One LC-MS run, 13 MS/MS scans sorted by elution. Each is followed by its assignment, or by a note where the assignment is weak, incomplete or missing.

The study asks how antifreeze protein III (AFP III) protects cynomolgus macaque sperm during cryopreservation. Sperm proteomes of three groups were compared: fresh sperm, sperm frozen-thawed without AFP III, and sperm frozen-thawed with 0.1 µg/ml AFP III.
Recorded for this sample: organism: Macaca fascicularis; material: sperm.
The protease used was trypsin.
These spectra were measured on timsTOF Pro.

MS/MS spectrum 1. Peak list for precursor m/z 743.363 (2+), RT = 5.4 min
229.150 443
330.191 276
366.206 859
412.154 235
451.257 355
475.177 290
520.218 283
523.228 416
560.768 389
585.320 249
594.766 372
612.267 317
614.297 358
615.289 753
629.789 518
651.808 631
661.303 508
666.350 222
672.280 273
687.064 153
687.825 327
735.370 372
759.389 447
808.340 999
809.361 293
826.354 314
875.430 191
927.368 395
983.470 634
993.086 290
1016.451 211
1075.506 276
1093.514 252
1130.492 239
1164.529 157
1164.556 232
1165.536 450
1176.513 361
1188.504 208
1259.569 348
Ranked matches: {"ALHQYNQQHHPL": "70%"}
Annotated peaks: 560.768: b9^2, 759.389: y6, 983.470: b8, 1164.556: y9

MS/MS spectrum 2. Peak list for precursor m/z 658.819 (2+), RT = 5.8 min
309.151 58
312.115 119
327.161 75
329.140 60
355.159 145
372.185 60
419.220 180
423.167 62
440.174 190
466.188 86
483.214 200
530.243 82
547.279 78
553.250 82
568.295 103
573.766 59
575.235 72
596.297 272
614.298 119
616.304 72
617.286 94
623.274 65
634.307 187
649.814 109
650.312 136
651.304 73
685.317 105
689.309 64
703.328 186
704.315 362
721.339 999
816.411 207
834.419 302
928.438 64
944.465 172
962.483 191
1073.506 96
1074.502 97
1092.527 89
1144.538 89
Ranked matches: {"ATAE[-18.0106]QISSQTGNK": "75%", "AT[-18.0106]AEQISSQTGNK": "15%"}
The fragments leave the site open.
Annotated peaks, assuming the first: 327.161: a4, 355.159: b4, 419.220: y4, 466.188: b5-NH3, 483.214: b5, 530.243: y5-NH3, 547.279: y5, 596.297: b6, 614.298: y12-H2O^2, 616.304: y6-H2O, 617.286: y6-NH3, 634.307: y6, 649.814: precursor-H2O^2, 650.312: precursor-NH3^2, 703.328: y7-H2O, 704.315: y7-NH3, 721.339: y7, 816.411: y8-H2O, 834.419: y8, 944.465: y9-H2O, 962.483: y9, 1073.506: y10, 1074.502: y10 iso1, 1144.538: y11

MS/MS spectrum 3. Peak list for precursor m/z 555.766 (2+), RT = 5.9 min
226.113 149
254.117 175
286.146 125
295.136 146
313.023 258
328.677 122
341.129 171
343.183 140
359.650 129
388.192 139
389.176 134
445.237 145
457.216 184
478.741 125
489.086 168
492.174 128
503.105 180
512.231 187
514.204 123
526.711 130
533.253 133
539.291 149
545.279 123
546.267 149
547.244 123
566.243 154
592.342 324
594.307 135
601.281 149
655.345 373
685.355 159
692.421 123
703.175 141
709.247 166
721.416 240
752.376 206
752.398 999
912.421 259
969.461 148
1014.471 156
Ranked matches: {"PTC[+57.0215]PHELTR": "65%"}
Annotated peaks: 341.129: b3-H2O, 655.345: y5, 752.398: y6, 912.421: y7

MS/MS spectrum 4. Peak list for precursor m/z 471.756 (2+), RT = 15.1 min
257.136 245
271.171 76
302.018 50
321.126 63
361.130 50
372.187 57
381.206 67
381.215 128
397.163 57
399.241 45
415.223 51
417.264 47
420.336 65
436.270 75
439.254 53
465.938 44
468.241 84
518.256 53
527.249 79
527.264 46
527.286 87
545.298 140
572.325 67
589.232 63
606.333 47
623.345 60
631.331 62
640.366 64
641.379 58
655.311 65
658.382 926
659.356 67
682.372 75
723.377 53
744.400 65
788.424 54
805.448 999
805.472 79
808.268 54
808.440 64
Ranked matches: {"HFLEQLR": "99%"}
Annotated peaks: 257.136: a2, 271.171: y2-NH3, 518.256: FLEQ internal, 527.286: y4-H2O, 545.298: y4, 640.366: y5-H2O, 655.311: b5, 658.382: y5, 788.424: y6-NH3, 805.448: y6

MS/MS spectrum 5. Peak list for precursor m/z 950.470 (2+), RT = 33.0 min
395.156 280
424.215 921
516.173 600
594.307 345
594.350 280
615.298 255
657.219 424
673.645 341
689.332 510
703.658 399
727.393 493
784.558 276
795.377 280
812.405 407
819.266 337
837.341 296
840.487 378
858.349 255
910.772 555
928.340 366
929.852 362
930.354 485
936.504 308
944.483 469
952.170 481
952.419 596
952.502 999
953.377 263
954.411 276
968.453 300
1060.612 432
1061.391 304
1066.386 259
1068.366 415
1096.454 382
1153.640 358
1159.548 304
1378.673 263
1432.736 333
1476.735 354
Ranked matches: unassigned

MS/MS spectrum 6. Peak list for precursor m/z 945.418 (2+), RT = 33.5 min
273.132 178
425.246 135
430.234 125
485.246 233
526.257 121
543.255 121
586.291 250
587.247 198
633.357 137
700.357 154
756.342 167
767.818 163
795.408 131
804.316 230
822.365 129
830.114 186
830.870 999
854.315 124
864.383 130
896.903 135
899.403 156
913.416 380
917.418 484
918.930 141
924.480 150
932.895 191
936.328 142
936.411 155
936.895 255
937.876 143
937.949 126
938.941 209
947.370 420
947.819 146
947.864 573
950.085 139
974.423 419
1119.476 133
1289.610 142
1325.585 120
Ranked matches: unidentified

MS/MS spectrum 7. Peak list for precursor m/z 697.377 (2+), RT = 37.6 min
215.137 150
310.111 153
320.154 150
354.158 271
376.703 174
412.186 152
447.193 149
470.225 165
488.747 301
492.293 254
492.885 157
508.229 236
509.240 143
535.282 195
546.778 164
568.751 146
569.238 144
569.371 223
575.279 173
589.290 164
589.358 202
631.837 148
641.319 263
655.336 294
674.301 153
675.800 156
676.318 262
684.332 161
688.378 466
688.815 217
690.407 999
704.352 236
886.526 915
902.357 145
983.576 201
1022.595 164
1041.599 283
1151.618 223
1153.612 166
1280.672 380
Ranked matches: {"LEE[-18.0106]GPPVTTVLTR": "30%", "LE[-18.0106]EGPPVTTVLTR": "5%"}
The fragments leave the site open.
Annotated peaks, assuming the first: 215.137: a2, 354.158: b3, 492.293: y9^2, 508.229: b5, 589.358: y5, 631.837: y12-H2O^2, 688.378: precursor-H2O^2, 690.407: y6, 704.352: b7, 886.526: y8, 983.576: y9, 1022.595: y10-H2O, 1280.672: y12

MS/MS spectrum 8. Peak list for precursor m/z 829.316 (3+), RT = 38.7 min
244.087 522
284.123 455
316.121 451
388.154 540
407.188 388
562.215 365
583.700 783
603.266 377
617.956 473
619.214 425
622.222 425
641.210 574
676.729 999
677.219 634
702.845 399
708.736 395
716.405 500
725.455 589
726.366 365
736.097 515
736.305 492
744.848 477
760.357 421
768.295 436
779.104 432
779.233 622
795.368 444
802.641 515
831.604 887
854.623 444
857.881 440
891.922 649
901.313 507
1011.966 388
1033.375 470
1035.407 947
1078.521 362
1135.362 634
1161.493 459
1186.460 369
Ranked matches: not identified

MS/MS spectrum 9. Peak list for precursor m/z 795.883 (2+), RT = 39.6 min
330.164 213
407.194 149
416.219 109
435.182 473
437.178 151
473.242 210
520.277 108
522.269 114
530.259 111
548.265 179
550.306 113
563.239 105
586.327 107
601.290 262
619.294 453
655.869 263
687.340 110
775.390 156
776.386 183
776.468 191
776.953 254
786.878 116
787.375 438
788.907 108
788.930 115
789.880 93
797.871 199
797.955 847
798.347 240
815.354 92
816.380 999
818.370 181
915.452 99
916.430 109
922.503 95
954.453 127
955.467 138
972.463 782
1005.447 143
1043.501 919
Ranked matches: {"FASEIAGVDDLGTT[-18.0106]GR": "45%", "FASEIAGVDDLGT[-18.0106]TGR": "45%"}
The fragments leave the site open.
Annotated peaks, assuming the first: 330.164: SEI internal, 416.219: y4, 435.182: b4, 473.242: y5, 530.259: b5-H2O, 548.265: b5, 586.327: y6, 601.290: b6-H2O, 619.294: b6, 775.390: b8, 786.878: precursor-H2O^2, 787.375: precursor-NH3^2, 816.380: y8, 915.452: y9, 954.453: y10-H2O, 972.463: y10, 1005.447: b10, 1043.501: y11

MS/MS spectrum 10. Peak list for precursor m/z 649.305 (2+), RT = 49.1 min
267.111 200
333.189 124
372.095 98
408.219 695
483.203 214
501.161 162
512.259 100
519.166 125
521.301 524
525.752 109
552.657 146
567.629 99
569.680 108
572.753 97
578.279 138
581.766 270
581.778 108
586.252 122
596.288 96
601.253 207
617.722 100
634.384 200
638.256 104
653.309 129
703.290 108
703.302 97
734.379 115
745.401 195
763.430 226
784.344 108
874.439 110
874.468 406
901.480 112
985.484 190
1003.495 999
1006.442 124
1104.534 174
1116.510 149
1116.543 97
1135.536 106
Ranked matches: {"YMEE[-18.0106]EILGFGK": "80%", "YME[-18.0106]EEILGFGK": "5%"}
The fragments leave the site open.
Annotated peaks, assuming the first: 267.111: a2, 333.189: y3-H2O, 408.219: y4, 483.203: EE[-18.0106]EI internal, 501.161: MEE[-18.0106]E internal, 521.301: y5, 634.384: y6, 763.430: y7, 985.484: y9-H2O, 1003.495: y9

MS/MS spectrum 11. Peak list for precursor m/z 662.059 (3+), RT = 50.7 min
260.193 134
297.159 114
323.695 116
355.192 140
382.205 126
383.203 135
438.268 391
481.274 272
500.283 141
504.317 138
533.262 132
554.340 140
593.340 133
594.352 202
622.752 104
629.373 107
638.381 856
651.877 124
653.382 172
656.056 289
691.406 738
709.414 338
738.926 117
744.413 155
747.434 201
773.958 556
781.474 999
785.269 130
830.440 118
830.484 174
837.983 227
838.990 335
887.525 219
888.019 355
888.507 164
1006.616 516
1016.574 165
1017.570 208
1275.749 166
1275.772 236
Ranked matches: {"PLVQATVPATPKPPVLDLK": "90%"}
Annotated peaks: 260.193: y2, 438.268: b4, 554.340: y10^2, 593.340: b6-NH3, 629.373: y12-H2O^2, 638.381: y12^2, 656.056: precursor-H2O^3, 691.406: b7-H2O, 709.414: b7, 773.958: y15^2, 781.474: y7, 837.983: y16^2, 887.525: y17^2, 888.019: y17^2 iso1, 1006.616: y9, 1275.772: y12

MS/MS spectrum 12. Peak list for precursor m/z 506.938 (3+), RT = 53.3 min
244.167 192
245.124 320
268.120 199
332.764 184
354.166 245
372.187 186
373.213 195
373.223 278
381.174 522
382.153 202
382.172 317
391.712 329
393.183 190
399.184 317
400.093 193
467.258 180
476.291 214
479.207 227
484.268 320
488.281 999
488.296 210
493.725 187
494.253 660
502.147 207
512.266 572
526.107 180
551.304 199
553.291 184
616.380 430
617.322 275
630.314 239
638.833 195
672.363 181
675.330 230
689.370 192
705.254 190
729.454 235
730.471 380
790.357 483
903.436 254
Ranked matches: {"DLT[-18.0106]SIYDIKPFPK": "35%", "DLTS[-18.0106]IYDIKPFPK": "25%", "D[-18.0106]LTSIYDIKPFPK": "25%"}
The fragments leave the site open.
Annotated peaks, assuming the first: 244.167: y2, 373.223: y3-H2O, 381.174: b4-H2O, 399.184: b4, 479.207: SIYD internal, 488.281: y4, 494.253: b5-H2O, 512.266: b5, 616.380: y5, 675.330: b6, 729.454: y6, 790.357: b7, 903.436: b8

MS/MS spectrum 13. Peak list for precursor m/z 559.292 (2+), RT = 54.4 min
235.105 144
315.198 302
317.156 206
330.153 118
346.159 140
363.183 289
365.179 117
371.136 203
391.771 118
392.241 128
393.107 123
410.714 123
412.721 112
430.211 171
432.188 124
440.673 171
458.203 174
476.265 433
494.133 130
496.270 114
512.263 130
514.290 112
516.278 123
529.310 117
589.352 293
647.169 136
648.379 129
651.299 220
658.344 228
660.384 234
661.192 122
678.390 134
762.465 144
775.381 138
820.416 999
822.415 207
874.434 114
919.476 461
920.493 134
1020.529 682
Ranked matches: {"PTVC[+57.0215]ALLTDK": "99%"}
Annotated peaks: 346.159: y3-NH3, 363.183: y3, 410.714: y7^2, 430.211: a4, 432.188: TVC[+57.0215]A internal, 458.203: b4, 476.265: y4, 589.352: y5, 660.384: y6, 820.416: y7, 919.476: y8, 1020.529: y9